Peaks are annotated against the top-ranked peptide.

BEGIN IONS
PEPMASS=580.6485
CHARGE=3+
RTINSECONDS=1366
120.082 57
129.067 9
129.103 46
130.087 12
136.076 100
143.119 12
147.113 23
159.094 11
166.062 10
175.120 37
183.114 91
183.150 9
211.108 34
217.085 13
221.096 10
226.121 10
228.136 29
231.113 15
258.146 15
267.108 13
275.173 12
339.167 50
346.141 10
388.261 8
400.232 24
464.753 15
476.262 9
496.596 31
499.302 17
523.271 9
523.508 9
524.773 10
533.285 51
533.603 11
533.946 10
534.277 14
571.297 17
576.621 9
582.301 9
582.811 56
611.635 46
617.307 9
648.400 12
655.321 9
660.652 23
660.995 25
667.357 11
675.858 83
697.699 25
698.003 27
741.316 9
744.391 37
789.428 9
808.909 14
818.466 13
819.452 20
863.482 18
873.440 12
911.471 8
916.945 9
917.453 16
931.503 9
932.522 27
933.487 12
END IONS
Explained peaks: 147.113: y1, 275.173: y2, 388.261: y3, 648.400: y5, 863.482: y8, 534.277: y10 2+, 221.096: b2, 129.103: y1-H2O, 130.087: y1-NH3, 258.146: y2-NH3, 582.301: y11-NH3 2+, 120.082: Imm-F, 136.076: Imm-Y
Leading candidate: YGNKPIGM[+15.9949]GGTFIIQK
P(correct): 0.75
Observed mass: 1738.924 Da

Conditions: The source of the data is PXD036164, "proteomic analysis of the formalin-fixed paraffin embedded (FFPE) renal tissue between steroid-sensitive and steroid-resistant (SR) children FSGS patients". The biological material was derived from Homo sapiens. Conditions of this sample: material: kidney biopsy, formalin-fixed paraffin-embedded; clinical group: focal segmental glomerulosclerosis (children). Protein digestion was performed with trypsin. Note that the data were acquired on Q Exactive HF with HCD fragmentation.